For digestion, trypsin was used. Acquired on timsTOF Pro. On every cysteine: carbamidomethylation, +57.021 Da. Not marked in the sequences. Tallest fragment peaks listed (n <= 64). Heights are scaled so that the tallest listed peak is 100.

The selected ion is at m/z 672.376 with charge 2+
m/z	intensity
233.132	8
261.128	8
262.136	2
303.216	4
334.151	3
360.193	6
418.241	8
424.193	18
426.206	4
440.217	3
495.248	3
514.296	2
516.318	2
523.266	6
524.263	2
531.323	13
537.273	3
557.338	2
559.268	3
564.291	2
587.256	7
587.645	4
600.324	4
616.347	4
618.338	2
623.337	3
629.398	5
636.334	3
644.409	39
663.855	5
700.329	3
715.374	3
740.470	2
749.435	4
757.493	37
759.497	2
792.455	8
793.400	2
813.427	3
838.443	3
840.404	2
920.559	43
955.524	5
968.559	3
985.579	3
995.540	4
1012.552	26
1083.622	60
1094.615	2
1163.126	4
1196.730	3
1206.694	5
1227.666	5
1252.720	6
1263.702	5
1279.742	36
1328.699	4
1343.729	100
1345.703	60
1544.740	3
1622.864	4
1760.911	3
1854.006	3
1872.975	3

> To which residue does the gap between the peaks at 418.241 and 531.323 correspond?
With a residue mass of 113.084, leucine or isoleucine (L/I) matches the gap of 113.082.

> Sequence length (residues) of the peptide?
Residue count: 10.

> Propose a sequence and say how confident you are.
M[Oxidation]IYYLLLDRK
Confidence: almost certain

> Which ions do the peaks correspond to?
a2 233.132
b2 261.128
y2 303.216
b3-CH4SO 360.193
y3 418.241
b3 424.193
int IYY 440.217
y4-NH3 514.296
y4 531.323
b4 587.256
y5 644.409
prec-NH3++ 663.855
b5 700.329
y6-NH3 740.470
y6 757.493
b6 813.427
y7 920.559
y8 1083.622